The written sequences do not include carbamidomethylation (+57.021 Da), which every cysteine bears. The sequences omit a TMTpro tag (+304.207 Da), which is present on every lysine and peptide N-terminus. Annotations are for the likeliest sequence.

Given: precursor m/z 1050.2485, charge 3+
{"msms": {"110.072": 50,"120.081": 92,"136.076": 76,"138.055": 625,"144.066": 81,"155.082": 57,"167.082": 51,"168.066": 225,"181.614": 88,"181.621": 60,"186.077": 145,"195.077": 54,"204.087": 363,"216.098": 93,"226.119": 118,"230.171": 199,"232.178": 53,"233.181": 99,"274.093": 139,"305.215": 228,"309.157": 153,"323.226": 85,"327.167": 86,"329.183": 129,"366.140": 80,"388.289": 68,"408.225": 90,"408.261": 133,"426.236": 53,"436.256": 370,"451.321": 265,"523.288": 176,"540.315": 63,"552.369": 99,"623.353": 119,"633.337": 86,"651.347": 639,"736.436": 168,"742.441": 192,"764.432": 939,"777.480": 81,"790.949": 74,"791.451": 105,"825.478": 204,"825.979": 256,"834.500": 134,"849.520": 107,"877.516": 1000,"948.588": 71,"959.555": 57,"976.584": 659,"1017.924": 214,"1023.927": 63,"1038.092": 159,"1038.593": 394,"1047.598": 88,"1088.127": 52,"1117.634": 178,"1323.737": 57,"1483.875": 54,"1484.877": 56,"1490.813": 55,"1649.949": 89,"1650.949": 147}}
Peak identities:
ion	m/z
y1	451.321
y2	552.369
y4	777.480
y5	834.500
y7	1117.634
y10	1483.875
y10++	742.441
b1	436.256
b2	523.288
b3	651.347
b4	764.432
b5	877.516
b6	976.584
y12-H3PO4	1649.949
y12-H3PO4++	825.478
y17-H3PO4++	1038.092
b3-H2O	633.337
b6-NH3	959.555
a1	408.261
a3	623.353
a4	736.436
a5	849.520
a6	948.588
int(PG)	155.082
int(SQ)	216.098
int(PQ)	226.119
int(PQT-H2O)	309.157
int(PQT)	327.167
int(SQL)	329.183
int(PGATV)	426.236
intact tag	305.215
y12-H3PO4++ iso1	825.979
y10 iso1	1484.877
y12-H3PO4 iso1	1650.949
Leading candidate: MSQLLVPGATVPS(ph)PLRPWGPQTK
Estimated confidence: 98%
PTMs: phosphorylation on S13; Molecular formula: C128[13C]14H233N32[15N]4O39PS; Precursor error: +2.3 ppm; Cleavages seen: 12 of 22; Source protein: Synapsin-3 (Syn3, Q8JZP2); Protein positions: 392-414; Species: Mus musculus; Measured neutral mass: 3147.724 Da; Residues the ladder does not order: P7-S13, P14-R16, P17-W18, P20-Q21

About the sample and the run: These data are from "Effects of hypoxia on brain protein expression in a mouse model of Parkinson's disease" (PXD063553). Source species: Mus musculus. Experimental condition: strain: C57BL/6J; material: substantia nigra; extract: phosphopeptide enrichment (Fe-NTA); method: TMTpro multiplex, Orbitrap LC-MS/MS; mixed conditions: alpha-synuclein monomer or preformed fibril injection, normoxia (21% oxygen) or hypoxia (11% oxygen). Cleavage enzyme: trypsin. Fragmentation method: HCD.